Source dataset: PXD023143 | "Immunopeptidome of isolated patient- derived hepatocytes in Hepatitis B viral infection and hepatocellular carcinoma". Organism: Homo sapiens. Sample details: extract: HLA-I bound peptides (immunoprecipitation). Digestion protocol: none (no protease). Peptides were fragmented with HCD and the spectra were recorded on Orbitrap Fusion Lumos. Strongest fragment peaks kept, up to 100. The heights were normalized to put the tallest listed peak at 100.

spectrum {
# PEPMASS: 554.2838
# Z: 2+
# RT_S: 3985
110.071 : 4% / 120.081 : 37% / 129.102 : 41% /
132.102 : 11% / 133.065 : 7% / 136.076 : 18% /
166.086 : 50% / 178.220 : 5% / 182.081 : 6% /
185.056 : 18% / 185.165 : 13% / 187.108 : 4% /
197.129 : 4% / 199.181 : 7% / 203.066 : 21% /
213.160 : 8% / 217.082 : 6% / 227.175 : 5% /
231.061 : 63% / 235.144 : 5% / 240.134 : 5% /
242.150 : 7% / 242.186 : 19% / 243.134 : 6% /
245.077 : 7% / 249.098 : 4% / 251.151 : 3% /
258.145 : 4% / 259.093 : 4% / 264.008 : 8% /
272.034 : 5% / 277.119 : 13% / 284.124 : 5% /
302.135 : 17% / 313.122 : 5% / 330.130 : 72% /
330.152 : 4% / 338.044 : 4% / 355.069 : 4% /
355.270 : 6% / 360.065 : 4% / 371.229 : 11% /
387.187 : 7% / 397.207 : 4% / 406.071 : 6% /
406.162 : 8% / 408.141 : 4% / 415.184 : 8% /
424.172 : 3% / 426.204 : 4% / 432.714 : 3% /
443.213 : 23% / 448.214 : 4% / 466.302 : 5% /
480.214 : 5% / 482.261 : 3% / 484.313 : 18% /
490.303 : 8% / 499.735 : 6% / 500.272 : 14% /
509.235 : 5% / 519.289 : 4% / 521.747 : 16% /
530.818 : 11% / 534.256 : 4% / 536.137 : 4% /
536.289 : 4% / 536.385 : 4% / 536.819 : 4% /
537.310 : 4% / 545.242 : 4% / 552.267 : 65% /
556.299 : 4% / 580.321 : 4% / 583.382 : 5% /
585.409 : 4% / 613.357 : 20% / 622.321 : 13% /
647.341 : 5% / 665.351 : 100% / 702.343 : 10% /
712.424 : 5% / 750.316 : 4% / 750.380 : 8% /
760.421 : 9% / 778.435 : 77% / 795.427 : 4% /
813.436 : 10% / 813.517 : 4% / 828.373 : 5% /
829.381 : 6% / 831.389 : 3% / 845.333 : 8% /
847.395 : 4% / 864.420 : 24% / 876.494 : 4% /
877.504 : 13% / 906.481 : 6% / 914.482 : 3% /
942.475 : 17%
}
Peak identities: 120.08 immonium F, 166.09 y1, 185.17 internal VI-CO, 199.18 internal IL-CO, 203.07 a2, 213.16 internal VI, 227.18 internal IL, 231.06 b2, 240.13 internal KE-H2O, 242.19 internal LK, 258.15 internal KE, 259.09 internal EE, 277.12 y2-H2O, 302.14 a3, 330.13 b3, 355.27 internal ILK, 371.23 internal LKE, 387.19 internal KEE, 406.16 y3-H2O, 424.17 y3, 443.21 b4, 484.31 internal ILKE, 500.27 internal LKEE, 534.26 y4-H2O, 552.27 y4, 556.30 b5, 647.34 y5-H2O, 665.35 y5, 760.42 y6-H2O, 778.44 y6, 795.43 b7-H2O, 813.44 b7, 877.50 y7, 914.48 a8, 942.48 b8
Proposed sequence: DDVILKEEF [confident]
Precursor error: +3.1 ppm
Share of listed intensity explained: 62%
Bond coverage: 7 of 8
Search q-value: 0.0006
Protein: Pleckstrin (PLEK, P08567)
Protein positions: 233-241
Organism: Homo sapiens
Neutral mass: 1106.553 Da